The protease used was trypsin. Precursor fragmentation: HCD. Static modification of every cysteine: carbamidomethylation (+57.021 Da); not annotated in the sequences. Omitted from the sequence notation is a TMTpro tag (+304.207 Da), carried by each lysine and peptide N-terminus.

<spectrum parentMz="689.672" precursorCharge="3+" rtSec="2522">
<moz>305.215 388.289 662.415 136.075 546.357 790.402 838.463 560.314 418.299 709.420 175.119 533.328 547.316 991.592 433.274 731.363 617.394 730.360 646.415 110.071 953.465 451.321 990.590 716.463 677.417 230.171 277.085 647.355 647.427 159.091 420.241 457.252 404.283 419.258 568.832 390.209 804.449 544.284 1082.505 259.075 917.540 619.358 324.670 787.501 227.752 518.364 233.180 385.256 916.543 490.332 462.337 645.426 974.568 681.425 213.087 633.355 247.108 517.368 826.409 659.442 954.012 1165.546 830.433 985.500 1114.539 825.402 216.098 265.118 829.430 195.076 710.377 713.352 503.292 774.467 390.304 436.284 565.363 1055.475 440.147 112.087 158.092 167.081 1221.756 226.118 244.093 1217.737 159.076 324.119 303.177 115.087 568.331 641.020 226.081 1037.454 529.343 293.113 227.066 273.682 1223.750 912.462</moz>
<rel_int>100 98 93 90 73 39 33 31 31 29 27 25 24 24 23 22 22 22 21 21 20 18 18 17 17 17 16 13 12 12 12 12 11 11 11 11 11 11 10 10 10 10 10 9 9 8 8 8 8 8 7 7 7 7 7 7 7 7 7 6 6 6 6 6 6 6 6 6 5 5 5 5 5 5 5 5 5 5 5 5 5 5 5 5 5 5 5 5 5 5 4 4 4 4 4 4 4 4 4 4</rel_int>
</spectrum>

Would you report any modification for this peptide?
Yes, the peptide is modified: oxidation on M5.

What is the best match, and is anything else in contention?
1. IQYEM(ox)EYTEGISQR (99%)

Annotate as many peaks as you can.
305.215: cleaved tag, 136.075: imm(Y), 546.357: b2, 790.402: y7, 838.463: b4, 560.314: y5, 418.299: b1, 709.420: b3, 175.119: y1, 953.465: y8, 390.209: y3, 1082.505: y9, 518.364: a2, 681.425: a3, 1165.546: y10-CH4SO, 985.500: b5, 1114.539: b6, 503.292: y4, 390.304: a1, 440.147: int(YEM(ox)), 112.087: imm(R-NH3), 158.092: y1-NH3, 303.177: y2

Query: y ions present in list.
y1, y2, y3, y4, y5, y7, y8 and y9.